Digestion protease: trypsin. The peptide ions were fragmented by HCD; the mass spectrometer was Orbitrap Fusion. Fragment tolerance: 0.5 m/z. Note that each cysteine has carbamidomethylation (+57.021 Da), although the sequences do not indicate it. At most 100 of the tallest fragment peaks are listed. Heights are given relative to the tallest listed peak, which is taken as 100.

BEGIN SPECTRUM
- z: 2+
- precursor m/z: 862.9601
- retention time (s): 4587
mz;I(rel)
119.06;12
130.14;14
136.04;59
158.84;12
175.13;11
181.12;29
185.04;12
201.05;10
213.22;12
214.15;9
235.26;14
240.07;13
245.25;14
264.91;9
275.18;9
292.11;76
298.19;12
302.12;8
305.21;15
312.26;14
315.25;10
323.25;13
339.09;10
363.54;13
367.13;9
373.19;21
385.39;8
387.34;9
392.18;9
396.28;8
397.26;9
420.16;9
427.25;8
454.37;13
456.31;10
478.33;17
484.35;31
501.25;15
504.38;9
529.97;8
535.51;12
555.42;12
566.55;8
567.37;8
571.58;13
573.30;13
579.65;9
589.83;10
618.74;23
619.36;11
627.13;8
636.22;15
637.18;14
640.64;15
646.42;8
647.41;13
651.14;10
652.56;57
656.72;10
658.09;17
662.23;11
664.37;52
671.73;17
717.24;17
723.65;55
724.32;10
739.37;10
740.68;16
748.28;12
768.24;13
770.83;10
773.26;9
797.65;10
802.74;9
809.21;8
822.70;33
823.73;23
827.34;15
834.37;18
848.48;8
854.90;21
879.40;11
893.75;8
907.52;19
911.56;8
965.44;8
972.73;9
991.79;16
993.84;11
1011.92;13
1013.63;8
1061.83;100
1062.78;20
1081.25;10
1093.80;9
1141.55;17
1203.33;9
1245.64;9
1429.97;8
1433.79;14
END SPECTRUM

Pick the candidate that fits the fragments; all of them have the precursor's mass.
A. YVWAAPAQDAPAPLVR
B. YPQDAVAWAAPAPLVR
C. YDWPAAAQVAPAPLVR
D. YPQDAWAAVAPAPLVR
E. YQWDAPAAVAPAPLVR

E
The b and y ion matches total 8 for A, 8 for B, 7 for C, 9 for D and 15 for E.

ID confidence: 99%
Fragment matches:
ion	m/z
y1	175.13
b2-NH3	275.18
b2	292.11
y3	387.34
b3	478.33
y4	484.35
y5	555.42
b5-H2O	646.42
b5-NH3	647.41
y6	652.56
b5	664.37
y7	723.65
y8	822.70
y9	893.75
y11	1061.83
y11 isotope	1062.78
y14 or b14-H2O	1433.79